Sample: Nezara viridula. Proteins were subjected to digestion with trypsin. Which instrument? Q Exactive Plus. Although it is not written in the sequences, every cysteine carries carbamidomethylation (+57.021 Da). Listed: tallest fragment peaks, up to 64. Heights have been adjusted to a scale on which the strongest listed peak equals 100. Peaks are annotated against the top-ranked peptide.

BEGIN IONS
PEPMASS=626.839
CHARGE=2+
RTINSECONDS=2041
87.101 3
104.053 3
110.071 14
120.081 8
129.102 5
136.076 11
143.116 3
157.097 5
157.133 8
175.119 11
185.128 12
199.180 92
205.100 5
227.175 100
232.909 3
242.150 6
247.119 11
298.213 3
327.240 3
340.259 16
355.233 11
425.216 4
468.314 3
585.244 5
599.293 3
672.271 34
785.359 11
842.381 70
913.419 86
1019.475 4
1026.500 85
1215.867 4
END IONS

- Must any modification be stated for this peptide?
  No reportable modification.

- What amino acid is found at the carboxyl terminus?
  Arginine, i.e. R.

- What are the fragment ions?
  - 175.12: y1 +R
- 425.22: y3 +YS
- 585.24: y4 +C
- 672.27: y5 +S
- 785.36: y6 +I
- 842.38: y7 +G
- 913.42: y8 +A
- 1026.50: y9 +I
- 227.18: b2 +II
- 340.26: b3 +I
- 468.31: b5 +AG
- 199.18: a2
- 157.13: IA-CO internal
- 185.13: IA internal
- 242.15: IAG internal
- 298.21: IIA internal
- 355.23: IIAG internal
- 136.08: immonium Y

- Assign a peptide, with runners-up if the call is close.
  1. IIIAGISCYSR | 0.99

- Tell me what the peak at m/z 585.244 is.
  Ion y4 is the peak at m/z 585.244: the last 4 residues (CYSR), charge 1+.

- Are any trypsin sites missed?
  There are none.

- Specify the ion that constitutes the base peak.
  What appears at m/z 227.175 is b2, namely the first 2 residues (II), charge 1+.

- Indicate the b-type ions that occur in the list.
  b2, b3 and b5.